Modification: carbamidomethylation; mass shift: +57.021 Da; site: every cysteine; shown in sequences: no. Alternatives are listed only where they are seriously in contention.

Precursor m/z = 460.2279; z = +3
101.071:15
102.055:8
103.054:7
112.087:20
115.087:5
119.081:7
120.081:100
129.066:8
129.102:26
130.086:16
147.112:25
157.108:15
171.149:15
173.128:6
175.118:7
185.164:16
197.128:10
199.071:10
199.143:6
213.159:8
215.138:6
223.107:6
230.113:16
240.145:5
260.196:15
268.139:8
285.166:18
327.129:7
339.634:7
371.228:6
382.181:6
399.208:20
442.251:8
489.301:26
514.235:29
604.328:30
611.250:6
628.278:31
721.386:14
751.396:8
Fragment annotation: 101.071: imm. Q, 112.087: imm. R-NH3, 120.081: imm. F, 129.102: y1-H2O, 130.086: y1-NH3, 147.112: y1, 230.113: internal TQ, 260.196: y2, 268.139: b2-NH3, 285.166: b2, 371.228: y3-NH3, 382.181: b3-NH3, 399.208: b3, 489.301: y4, 514.235: b4, 604.328: y5, 611.250: b5-NH3, 628.278: b5, 751.396: y6
Candidate peptides:
1. RQNDNFDTQLK 0.99
Molecular formula: C57H91N19O21
Theoretical neutral mass: 1377.6637 Da
Precursor mass error: -1.3 ppm
Share of listed intensity explained: 70%
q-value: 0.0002

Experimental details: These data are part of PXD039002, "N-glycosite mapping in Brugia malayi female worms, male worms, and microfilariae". In terms of species, the sample is from Brugia malayi. Sample conditions: material: whole worms; time: adult male; treatment: PNGase F deglycosylation in 18O water; extract: total tryptic peptides (no enrichment). The peptides come from proteins digested with trypsin. Instrument = Q Exactive.